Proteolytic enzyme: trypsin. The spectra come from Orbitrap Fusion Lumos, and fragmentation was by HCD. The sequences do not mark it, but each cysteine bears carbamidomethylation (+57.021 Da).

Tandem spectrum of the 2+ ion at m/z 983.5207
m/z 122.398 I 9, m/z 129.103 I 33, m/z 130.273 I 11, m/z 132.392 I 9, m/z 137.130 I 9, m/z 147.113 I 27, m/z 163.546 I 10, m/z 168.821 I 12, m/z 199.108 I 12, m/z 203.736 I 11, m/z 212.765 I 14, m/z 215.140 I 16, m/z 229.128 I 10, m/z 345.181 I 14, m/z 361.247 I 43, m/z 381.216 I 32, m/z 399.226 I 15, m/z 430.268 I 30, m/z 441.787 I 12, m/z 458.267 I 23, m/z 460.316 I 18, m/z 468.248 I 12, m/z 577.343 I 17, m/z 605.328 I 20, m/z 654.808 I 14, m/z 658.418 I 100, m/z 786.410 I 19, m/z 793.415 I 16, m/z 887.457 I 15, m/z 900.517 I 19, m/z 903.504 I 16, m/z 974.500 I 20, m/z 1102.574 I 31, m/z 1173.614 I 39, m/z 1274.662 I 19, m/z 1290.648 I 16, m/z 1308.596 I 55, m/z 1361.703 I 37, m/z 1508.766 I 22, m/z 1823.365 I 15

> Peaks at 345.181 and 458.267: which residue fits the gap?
Subtraction gives 113.086, which matches the residue mass of leucine or isoleucine (L/I) (113.084).

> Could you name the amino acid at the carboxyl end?
Lysine, i.e. K.

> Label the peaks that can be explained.
y(1)-H2O = 129.103 | y(1) = 147.113 | b(2)-NH3 = 199.108 | internal TI = 215.140 | b(3) = 345.181 | y(3) = 361.247 | internal PTVT = 399.226 | a(4) = 430.268 | b(4) = 458.267 | y(4) = 460.316 | b(5) = 605.328 | b(12)^2+ = 654.808 | y(6) = 658.418 | b(7) = 793.415 | y(8) = 900.517 | prec-H2O^2+ = 974.500 | y(10) = 1102.574 | y(11) = 1173.614 | y(12) = 1274.662 | b(12) = 1308.596 | y(13) = 1361.703 | y(14) = 1508.766

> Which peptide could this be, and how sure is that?
KSQ(deam)IFSTASDNQPTVTIK
ID confidence: probable, 90%